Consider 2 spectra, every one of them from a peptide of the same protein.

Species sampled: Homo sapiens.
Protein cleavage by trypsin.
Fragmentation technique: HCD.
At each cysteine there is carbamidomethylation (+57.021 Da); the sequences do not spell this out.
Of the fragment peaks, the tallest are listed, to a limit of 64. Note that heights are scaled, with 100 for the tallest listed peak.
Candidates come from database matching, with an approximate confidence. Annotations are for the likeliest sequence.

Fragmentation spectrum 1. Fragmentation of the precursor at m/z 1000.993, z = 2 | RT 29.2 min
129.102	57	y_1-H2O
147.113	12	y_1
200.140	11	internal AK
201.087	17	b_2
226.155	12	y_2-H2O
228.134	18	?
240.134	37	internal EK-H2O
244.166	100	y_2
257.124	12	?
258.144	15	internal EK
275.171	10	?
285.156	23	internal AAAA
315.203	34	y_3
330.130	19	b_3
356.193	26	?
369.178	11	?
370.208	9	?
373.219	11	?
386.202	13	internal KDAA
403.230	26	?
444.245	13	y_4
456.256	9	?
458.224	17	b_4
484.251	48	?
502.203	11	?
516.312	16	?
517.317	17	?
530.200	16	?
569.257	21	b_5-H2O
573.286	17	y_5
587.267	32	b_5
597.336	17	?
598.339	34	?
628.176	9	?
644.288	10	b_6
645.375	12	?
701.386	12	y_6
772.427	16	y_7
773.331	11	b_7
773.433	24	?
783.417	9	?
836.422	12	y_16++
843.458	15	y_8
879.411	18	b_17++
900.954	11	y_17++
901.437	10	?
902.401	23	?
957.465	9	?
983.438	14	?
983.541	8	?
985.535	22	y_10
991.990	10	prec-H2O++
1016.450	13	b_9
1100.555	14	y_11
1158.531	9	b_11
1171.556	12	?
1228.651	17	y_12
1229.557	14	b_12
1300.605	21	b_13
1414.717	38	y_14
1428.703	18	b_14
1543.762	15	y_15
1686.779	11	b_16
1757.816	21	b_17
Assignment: AEEKEGEKDAAAAKEEAPK
Estimated probability: 99%

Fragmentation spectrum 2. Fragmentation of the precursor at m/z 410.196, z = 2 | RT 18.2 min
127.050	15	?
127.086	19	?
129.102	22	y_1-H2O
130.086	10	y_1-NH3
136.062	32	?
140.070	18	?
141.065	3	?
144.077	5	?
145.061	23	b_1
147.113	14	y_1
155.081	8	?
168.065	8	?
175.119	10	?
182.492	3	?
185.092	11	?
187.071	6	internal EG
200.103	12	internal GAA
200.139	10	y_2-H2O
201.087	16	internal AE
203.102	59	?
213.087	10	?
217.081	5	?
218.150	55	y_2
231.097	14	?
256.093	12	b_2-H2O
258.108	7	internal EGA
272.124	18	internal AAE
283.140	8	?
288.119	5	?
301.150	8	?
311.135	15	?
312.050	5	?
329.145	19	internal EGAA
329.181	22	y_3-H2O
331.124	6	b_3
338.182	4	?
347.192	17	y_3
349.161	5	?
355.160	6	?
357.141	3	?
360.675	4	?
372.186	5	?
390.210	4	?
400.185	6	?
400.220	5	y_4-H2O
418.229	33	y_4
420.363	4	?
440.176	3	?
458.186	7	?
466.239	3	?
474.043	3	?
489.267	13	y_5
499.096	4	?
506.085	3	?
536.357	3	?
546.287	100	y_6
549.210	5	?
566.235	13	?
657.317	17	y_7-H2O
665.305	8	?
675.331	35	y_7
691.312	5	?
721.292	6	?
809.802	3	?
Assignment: (carb)-TEGAAEAK
Estimated probability: 99%

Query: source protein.
Brain acid soluble protein 1 (BASP1, P80723).

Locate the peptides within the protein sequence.
AEEKEGEKDAAAAKEEAPK (66-84), TEGAAEAK (90-97).

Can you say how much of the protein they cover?
12% of the sequence (27 out of 227 residues).